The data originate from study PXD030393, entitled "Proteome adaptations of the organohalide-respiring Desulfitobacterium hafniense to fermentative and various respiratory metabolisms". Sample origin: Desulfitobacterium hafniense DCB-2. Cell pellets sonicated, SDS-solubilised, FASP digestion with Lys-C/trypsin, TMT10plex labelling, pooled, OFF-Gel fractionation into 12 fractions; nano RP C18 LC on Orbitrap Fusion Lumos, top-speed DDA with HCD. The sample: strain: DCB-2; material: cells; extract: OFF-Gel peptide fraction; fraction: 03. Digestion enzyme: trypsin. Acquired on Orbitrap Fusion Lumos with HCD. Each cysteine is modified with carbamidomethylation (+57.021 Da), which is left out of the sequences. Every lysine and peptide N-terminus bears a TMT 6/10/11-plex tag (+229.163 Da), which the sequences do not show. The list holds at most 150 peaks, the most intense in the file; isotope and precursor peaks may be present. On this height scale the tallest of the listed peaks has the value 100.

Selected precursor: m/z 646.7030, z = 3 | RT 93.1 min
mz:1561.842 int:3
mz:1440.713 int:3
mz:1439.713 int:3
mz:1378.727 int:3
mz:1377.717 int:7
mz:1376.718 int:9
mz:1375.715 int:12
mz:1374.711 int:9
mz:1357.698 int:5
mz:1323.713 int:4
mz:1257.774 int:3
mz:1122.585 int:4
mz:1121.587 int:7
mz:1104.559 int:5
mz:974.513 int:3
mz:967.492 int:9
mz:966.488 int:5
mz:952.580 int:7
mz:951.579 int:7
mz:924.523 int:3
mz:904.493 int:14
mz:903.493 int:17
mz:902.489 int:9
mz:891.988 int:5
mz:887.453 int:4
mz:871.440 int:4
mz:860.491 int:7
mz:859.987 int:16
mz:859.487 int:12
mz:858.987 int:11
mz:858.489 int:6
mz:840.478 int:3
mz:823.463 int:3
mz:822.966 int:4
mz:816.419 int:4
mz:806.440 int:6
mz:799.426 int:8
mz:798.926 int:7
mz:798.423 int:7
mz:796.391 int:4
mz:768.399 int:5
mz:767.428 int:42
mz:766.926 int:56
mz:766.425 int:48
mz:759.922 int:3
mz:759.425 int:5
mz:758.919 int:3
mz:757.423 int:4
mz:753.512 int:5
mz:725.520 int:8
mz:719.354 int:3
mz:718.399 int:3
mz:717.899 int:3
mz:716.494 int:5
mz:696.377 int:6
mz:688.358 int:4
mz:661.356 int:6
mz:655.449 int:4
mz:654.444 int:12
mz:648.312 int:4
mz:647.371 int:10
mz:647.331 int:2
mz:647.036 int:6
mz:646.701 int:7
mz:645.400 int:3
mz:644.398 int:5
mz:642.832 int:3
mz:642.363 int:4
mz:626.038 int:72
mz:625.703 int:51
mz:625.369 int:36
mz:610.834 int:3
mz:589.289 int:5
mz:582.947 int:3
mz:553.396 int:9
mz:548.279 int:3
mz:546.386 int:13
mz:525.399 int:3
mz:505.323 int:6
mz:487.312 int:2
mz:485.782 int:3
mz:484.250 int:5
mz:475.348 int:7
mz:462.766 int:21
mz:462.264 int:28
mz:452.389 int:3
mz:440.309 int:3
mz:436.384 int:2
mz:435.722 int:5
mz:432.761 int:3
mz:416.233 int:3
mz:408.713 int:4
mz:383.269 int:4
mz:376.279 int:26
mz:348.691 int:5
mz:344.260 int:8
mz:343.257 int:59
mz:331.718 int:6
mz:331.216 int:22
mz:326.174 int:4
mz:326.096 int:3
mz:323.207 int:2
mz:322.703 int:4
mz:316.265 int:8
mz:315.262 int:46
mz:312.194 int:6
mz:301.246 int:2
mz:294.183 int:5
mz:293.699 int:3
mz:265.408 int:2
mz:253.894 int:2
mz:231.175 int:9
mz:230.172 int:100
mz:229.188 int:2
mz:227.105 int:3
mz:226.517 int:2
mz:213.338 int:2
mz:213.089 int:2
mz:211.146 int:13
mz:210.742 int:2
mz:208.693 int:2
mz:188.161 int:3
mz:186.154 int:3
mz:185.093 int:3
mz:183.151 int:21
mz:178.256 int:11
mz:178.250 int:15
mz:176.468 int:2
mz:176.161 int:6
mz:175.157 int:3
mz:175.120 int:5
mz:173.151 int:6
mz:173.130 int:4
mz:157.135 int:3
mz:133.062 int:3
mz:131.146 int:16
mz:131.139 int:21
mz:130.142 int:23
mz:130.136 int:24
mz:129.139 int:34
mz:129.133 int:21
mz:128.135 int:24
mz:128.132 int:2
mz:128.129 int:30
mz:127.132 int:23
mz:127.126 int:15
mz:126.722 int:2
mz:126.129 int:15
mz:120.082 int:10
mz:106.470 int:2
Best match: IPLTVM[+15.9949]DFDREK
How sure: confident
Modified residues: oxidation on M6
Elemental formula: C81[13C]8H146N18[15N]2O25S
Theoretical neutral mass: 1937.0698 Da
Explained intensity: 69%
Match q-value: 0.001
Precursor neutral mass: 1937.087 Da
Order not fixed by the main ion series: M6-D7, F8-D9
Fragment ions: y1 (376.28), y2 (505.32), y3²⁺ (331.22), y5²⁺ (462.26), y8²⁺ (642.83), y11²⁺ (798.42), b1 (343.26), b2 (440.31), b3 (553.40), b4 (654.44), b5 (753.51), y2-H2O (487.31), y3-NH3 (644.40), y3-NH3²⁺ (322.70), y4-NH3 (759.43), y7-CH4SO (1121.59), y8-CH4SO²⁺ (610.83), y11-CH4SO²⁺ (766.43), b7-CH4SO (951.58), a1 (315.26), a3 (525.40), a5 (725.52), precursor-CH4SO³⁺ (625.37), precursor³⁺ (646.70), internal PLT-H2O (294.18), internal PLT (312.19), F immonium (120.08), intact tag (230.17), reporter ion (126.13), reporter ion (127.13), reporter ion (127.13), reporter ion (128.13), reporter ion (128.13), reporter ion (128.14), reporter ion (129.13), reporter ion (129.14), reporter ion (130.14), reporter ion (130.14), reporter ion (131.14), reporter ion (131.15), intact tag isotope (231.18), a1 isotope (316.27), y3-NH3²⁺ isotope (323.21), y3²⁺ isotope (331.72), b1 isotope (344.26), y5²⁺ isotope (462.77), precursor-CH4SO³⁺ isotope (625.70), precursor-CH4SO³⁺ 2nd isotope (626.04), y3-NH3 isotope (645.40), precursor³⁺ isotope (647.04), precursor³⁺ 2nd isotope (647.37), b4 isotope (655.45), y11-CH4SO²⁺ isotope (766.93), y11-CH4SO²⁺ 2nd isotope (767.43), y11²⁺ isotope (798.93), y11²⁺ 2nd isotope (799.43), b7-CH4SO isotope (952.58), y7-CH4SO isotope (1122.59)